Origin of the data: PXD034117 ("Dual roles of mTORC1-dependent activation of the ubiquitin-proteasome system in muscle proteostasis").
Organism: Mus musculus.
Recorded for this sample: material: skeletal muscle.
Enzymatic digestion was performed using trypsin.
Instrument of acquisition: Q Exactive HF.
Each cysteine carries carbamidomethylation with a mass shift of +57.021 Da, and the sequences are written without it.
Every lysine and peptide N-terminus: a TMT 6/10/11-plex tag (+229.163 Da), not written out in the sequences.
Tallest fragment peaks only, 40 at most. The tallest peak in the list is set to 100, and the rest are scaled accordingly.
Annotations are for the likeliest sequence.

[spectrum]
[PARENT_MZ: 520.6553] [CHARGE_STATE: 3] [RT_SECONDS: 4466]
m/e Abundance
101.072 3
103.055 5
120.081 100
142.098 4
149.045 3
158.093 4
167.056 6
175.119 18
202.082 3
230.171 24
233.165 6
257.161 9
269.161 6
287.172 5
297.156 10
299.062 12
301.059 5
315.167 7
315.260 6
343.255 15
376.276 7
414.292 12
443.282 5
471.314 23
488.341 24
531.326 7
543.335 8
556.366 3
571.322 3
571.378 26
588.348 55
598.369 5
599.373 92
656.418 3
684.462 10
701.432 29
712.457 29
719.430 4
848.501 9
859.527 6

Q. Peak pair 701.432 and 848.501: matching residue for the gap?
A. Here the gap is 147.069, a match for phenylalanine (F) with its residue mass of 147.068.

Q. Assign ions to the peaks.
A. 175.119 y1 +R; 531.326 y5; 588.348 y6 +G; 701.432 y7 +L; 848.501 y8 +F; 343.255 b1 +L; 414.292 b2 +A; 471.314 b3 +G; 599.373 b4 +Q; 712.457 b5 +I; 859.527 b6 +F; 158.093 y1-NH3; 257.161 y2-NH3; 571.322 y6-NH3; 315.260 a1; 571.378 a4; 684.462 a5; 202.082 internal GGS; 315.167 internal LGGS; 101.072 imm(Q); 120.081 imm(F); 230.171 tag ion

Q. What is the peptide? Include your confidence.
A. LAGQIFLGGSIVR
Assignment confidence: very high

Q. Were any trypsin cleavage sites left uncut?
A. There are none.

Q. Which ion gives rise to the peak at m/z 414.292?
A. m/z 414.292 is b2: the first 2 residues (LA), charge 1+.